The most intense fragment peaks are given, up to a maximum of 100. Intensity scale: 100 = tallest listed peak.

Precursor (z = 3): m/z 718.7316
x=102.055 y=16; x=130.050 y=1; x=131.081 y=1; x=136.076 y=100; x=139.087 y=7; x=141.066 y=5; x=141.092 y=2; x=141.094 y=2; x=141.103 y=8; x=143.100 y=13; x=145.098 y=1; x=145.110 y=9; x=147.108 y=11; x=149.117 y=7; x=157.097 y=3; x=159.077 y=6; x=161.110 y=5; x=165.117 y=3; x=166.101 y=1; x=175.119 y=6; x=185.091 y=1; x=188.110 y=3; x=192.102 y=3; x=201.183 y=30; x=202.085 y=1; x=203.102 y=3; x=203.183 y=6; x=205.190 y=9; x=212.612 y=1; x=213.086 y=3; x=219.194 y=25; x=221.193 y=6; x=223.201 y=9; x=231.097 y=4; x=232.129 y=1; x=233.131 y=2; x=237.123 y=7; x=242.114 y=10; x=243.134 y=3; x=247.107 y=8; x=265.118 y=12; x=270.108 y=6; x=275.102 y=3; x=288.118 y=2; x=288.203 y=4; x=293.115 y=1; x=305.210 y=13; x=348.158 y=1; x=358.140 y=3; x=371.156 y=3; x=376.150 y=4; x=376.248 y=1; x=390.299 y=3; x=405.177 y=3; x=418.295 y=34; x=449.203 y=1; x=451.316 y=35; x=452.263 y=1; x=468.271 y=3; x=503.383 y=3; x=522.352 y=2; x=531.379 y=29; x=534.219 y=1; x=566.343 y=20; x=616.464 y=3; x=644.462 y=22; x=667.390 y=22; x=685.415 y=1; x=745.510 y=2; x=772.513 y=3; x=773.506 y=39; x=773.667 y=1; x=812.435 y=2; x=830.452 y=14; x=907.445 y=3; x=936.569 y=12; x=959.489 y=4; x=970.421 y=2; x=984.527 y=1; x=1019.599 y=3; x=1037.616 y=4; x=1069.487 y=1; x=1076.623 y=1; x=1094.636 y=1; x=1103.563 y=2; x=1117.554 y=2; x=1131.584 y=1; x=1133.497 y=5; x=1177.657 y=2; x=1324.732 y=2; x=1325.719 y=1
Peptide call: (+304.21)-LLLEYTGTEYTDK(+304.21)
Match confidence: 0.99
Modifications: an iTRAQ 8-plex tag on the N-terminus and an iTRAQ 8-plex tag on K13; Calculated monoisotopic mass: 2153.1717 Da; Error: +0.6 ppm; Species: Acanthochromis polyacanthus; Order taken from the database: none
Fragment annotation: 451.316 y1; 566.343 y2; 667.390 y3; 830.452 y4; 959.489 y5; 1117.554 y7; 418.295 b1; 531.379 b2; 644.462 b3; 773.506 b4; 936.569 b5; 1037.616 b6; 1094.636 b7; 1324.732 b9; 812.435 y4-18; 1019.599 b6-18; 1076.623 b7-18; 390.299 a1; 503.383 a2; 616.464 a3; 745.510 a4; 131.081 internal TG-28; 141.066 internal TG-18; 159.077 internal TG; 203.102 internal TE-28; 213.086 internal TE-18; 231.097 internal TE; 237.123 internal YT-28; 243.134 internal LE; 247.107 internal YT-18; 265.118 internal YT; 270.108 internal GTE-18; 275.102 internal EY-18; 288.118 internal GTE; 293.115 internal EY; 102.055 E immonium; 136.076 Y immonium; 305.210 cleaved tag

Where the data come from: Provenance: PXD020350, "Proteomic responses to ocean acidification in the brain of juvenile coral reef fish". Sample from Acanthochromis polyacanthus. The protein sample was treated with trypsin for digestion. Spectra were acquired on Q Exactive HF.